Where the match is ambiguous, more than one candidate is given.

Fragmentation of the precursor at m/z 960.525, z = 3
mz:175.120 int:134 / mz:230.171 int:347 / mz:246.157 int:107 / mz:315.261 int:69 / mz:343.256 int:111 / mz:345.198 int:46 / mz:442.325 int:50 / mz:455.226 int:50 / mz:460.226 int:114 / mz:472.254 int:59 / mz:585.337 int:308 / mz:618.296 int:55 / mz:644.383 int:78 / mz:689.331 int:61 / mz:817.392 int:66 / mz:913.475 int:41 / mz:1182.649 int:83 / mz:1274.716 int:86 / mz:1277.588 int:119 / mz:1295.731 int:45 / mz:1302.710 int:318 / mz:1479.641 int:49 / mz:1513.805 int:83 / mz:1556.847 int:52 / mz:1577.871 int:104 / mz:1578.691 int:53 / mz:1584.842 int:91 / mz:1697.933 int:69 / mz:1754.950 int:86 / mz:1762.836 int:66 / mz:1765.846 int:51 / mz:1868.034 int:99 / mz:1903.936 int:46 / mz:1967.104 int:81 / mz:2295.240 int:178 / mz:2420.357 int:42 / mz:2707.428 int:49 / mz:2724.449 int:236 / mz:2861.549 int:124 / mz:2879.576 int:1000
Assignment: [+229.1629]-DDSAAQAGK[+229.1629]PNALGLVVNDLPEAR - 99%
Chemical formula: C118[13C]8H209N33[15N]2O41 | Monoisotopic mass: 2878.5554 Da | Share of listed intensity explained: 78% | Backbone bonds with an ion: 16 of 23 | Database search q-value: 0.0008 | Neutral mass: 2878.553 Da | Residues whose order the peaks leave open: S3-A4, A7-K9, P10-N11, V17-D19, P21-E22
Peak identities:
y1: 175.12
y2: 246.16
y4: 472.25
y5: 585.34
y8: 913.48
y11: 1182.65
y12: 1295.73
y15: 1577.87
y22: 2420.36
b1: 345.20
b2: 460.23
b4: 618.30
b5: 689.33
b6: 817.39
b9: 1302.71
b11: 1513.81
b12: 1584.84
b13: 1697.93
b14: 1754.95
b15: 1868.03
b16: 1967.10
b19: 2295.24
y4-NH3: 455.23
a9: 1274.72
a12: 1556.85
p: 2879.58
whole tag: 230.17

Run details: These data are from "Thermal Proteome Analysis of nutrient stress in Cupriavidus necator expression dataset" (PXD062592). Source species: Cupriavidus necator H16. Conditions of this sample: strain: H16; material: cells. Protease: trypsin. Spectrometer: Q Exactive. The software merged each recognised isotope cluster into one peak at charge 1.